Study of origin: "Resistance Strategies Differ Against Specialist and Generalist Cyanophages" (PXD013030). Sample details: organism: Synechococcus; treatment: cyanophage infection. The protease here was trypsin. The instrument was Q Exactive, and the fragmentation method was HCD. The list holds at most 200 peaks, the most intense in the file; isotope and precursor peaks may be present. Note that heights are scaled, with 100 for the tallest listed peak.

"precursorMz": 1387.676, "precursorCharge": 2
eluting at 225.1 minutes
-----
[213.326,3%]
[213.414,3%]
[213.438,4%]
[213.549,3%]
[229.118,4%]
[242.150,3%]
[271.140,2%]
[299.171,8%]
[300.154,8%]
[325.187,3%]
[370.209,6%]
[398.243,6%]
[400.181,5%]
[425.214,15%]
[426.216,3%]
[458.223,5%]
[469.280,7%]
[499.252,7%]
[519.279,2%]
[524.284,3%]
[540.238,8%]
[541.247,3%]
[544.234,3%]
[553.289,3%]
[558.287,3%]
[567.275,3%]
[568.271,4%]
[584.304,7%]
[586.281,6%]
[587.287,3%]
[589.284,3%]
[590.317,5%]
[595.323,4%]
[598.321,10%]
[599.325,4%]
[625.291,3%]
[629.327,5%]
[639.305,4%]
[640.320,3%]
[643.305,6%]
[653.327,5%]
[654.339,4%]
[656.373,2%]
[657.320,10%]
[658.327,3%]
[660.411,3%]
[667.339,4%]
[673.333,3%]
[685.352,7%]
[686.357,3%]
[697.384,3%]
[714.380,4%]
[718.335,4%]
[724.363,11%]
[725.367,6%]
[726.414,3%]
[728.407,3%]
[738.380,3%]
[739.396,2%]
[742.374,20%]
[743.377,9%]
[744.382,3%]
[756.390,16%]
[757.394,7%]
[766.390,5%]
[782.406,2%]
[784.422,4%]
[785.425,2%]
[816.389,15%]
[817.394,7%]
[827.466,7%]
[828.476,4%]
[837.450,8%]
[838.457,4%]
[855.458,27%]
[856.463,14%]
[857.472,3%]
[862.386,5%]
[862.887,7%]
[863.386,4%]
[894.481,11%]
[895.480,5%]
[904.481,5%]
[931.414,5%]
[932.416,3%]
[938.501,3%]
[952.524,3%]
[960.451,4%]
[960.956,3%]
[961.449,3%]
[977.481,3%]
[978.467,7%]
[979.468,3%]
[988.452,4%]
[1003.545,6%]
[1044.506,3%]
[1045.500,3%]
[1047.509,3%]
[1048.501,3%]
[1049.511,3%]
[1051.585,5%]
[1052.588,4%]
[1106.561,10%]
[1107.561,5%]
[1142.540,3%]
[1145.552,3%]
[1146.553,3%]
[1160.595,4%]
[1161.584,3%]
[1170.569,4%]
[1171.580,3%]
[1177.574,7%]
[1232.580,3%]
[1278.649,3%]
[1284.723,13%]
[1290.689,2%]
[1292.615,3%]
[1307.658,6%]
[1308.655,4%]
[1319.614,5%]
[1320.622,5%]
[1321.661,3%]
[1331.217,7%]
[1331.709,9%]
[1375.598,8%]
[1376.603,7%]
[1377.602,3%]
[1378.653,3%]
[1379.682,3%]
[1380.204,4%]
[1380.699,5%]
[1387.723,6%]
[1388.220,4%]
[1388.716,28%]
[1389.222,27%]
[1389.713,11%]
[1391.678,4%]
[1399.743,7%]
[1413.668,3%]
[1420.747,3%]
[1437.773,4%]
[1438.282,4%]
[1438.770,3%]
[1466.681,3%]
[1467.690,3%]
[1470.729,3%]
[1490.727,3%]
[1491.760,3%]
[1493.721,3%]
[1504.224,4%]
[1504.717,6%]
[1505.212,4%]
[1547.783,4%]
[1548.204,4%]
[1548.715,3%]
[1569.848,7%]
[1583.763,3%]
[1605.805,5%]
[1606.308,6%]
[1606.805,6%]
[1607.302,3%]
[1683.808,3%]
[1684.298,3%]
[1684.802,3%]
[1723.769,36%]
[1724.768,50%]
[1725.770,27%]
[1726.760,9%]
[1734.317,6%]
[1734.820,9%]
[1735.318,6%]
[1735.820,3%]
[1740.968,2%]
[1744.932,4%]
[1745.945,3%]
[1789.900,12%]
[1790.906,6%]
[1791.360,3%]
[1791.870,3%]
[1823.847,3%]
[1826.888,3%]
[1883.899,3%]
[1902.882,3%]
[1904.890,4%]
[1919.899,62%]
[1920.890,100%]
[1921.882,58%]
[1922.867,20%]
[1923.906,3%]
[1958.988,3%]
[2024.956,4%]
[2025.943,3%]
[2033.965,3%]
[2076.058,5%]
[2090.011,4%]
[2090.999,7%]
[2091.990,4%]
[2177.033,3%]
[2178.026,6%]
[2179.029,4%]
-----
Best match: VVAGAAESGIPVPC[+57.0215]FSSTLDYIN[+0.9840]SYR
Chance of being right: 99%
Modifications: carbamidomethylation on C14 and deamidation on N23
Molecular formula: C123H188N30O41S
Intensity explained: 50%
Cleavages seen: 17 of 25
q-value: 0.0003
Residues whose order the peaks leave open: V1-A5, P11-V12, P13-C14, S24-R26
Annotated peaks:
m/z 271.140: internal AGAA
m/z 299.171: internal VAGA
m/z 398.243: b(5)
m/z 425.214: y(3)
m/z 426.216: y(3) 13C
m/z 469.280: b(6)
m/z 540.238: y(4)
m/z 541.247: y(4) 13C
m/z 598.321: b(7)
m/z 599.325: b(7) 13C
m/z 653.327: y(5)
m/z 667.339: b(8)-18
m/z 685.352: b(8)
m/z 686.357: b(8) 13C
m/z 714.380: a(9)
m/z 724.363: b(9)-18
m/z 725.367: b(9)-18 13C
m/z 742.374: b(9)
m/z 743.377: b(9) 13C
m/z 744.382: b(9) 13C2
m/z 816.389: y(6)
m/z 817.394: y(6) 13C
m/z 827.466: a(10)
m/z 828.476: a(10) 13C
m/z 837.450: b(10)-18
m/z 838.457: b(10)-18 13C
m/z 855.458: b(10)
m/z 856.463: b(10) 13C
m/z 857.472: b(10) 13C2
m/z 862.386: y(14)^2
m/z 862.887: y(14)^2 13C
m/z 863.386: y(14)^2 13C2
m/z 931.414: y(7)
m/z 932.416: y(7) 13C
m/z 960.451: y(16)^2
m/z 960.956: y(16)^2 13C
m/z 1044.506: y(8)
m/z 1045.500: y(18)^2
m/z 1051.585: b(12)
m/z 1052.588: b(12) 13C
m/z 1145.552: y(9)
m/z 1146.553: y(9) 13C
m/z 1232.580: y(10)
m/z 1319.614: y(11)
m/z 1320.622: y(11) 13C
m/z 1378.653: prec-18^2
m/z 1466.681: y(12)
m/z 1467.690: y(12) 13C
m/z 1723.769: y(14)
m/z 1724.768: y(14) 13C
m/z 1725.770: y(14) 13C2
m/z 1726.760: y(14) 13C3
m/z 1902.882: y(16)-17
m/z 1919.899: y(16)
m/z 1920.890: y(16) 13C
m/z 1921.882: y(16) 13C2
m/z 2090.011: y(18)
m/z 2090.999: y(18) 13C
m/z 2091.990: y(18) 13C2
m/z 2177.033: y(19)
m/z 2178.026: y(19) 13C
m/z 2179.029: y(19) 13C2